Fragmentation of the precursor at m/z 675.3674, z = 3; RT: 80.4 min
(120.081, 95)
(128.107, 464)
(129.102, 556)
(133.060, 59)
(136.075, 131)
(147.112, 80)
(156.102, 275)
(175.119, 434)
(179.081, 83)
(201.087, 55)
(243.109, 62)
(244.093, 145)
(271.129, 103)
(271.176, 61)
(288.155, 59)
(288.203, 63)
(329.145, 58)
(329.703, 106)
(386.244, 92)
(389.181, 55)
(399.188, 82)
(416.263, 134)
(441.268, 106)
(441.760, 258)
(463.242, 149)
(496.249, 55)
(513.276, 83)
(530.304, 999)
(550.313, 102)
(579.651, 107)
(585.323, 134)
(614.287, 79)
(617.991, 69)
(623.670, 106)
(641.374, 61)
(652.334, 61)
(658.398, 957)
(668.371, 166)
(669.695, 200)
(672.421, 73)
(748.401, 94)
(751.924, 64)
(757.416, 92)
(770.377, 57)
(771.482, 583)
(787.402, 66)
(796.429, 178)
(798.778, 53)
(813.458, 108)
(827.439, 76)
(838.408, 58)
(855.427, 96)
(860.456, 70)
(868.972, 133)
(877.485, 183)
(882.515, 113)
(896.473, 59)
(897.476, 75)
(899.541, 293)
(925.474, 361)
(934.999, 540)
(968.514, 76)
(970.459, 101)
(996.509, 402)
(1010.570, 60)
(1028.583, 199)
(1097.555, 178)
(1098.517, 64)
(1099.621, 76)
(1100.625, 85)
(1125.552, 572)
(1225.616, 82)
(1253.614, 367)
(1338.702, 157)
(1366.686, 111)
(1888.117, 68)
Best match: [Acetyl]-LDQLRQEAEQLKNQIR (confidence 99%)
Mods: acetylation on the N-terminus
Calculated mass: 2023.0811 Da
Bond coverage: 14 of 15
Protein: Guanine nucleotide-binding protein G(I)/G(S)/G(T) subunit beta-1 (GNB1, P62873)
Observed mass: 2023.080 Da
Order not shown by the fragments: L4-R5
Interpreted peaks: 128.107 a1+, 156.102 b1+, 175.119 y1+, 201.087 internal EA, 243.109 internal NQ, 244.093 internal DQ, 271.129 b2+, 271.176 y2-NH3+, 288.203 y2+, 329.145 internal QEA, 329.703 y5++, 386.244 y6++, 399.188 b3+, 416.263 y3+, 441.760 y7-NH3++, 463.242 b7++, 513.276 y4-NH3+, 530.304 y4+, 550.313 y9++, 585.323 y14+++, 623.670 y15+++, 641.374 y5-NH3+, 658.398 y5+, 668.371 b5+, 669.695 parent-NH3+++, 748.401 y12-NH3++, 771.482 y6+, 796.429 b6+, 813.458 y13++, 868.972 y14-NH3++, 877.485 y14++, 882.515 y7-NH3+, 897.476 a7+, 899.541 y7+, 925.474 b7+, 934.999 y15++, 968.514 a8+, 996.509 b8+, 1010.570 y8-H2O+, 1028.583 y8+, 1097.555 a9+, 1099.621 y9+, 1100.625 y9+ M+1, 1125.552 b9+, 1225.616 a10+, 1253.614 b10+, 1338.702 y11-H2O+, 1366.686 b11+

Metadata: The sample was taken from Homo sapiens. Sample details: clinical group: histologically normal; time: adult; material: frontal cortex; extract: basic reversed-phase peptide fractionation; method: basic reversed-phase fractionation, LTQ Orbitrap Elite; fraction: 02. The method of fragmentation was HCD.